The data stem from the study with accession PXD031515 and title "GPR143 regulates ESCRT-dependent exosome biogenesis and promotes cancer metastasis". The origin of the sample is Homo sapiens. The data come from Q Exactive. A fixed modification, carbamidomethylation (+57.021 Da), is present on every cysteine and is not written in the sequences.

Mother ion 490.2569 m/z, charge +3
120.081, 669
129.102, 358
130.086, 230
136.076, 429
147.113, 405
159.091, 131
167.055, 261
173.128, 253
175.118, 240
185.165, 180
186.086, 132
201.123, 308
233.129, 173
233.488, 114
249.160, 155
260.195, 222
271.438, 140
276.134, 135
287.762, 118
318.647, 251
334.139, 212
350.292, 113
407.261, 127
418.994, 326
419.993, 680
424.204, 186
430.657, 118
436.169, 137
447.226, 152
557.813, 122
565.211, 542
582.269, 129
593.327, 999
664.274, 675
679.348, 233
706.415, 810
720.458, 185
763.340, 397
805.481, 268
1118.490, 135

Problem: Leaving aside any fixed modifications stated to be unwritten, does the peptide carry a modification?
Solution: Yes, namely oxidation on M2.

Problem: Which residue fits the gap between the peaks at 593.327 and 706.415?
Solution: gap=113.088; residue=leucine or isoleucine (L/I); residue mass=113.084

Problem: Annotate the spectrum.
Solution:
* 120.081 = immonium F
* 129.102 = y1-H2O
* 130.086 = y1-NH3
* 147.113 = y1
* 260.195 = y2
* 276.134 = b2
* 334.139 = GEF internal
* 407.261 = y3
* 436.169 = b3
* 447.226 = LGEF internal
* 565.211 = b4
* 593.327 = y5
* 664.274 = b5
* 706.415 = y6
* 763.340 = b6
* 805.481 = y7

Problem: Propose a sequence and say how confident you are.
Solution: KM(+15.99)CEVVLGEFLK
Certainty: 0.99

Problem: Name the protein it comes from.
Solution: Protein VAC14 homolog (VAC14, Q08AM6), residues 234 to 245.

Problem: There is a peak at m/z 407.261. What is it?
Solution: m/z 407.261 is assigned as y3, that is, the last 3 residues (FLK), charge 1+.

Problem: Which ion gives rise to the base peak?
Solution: Peak m/z 593.327 -> y5: the last 5 residues (GEFLK), charge 1+.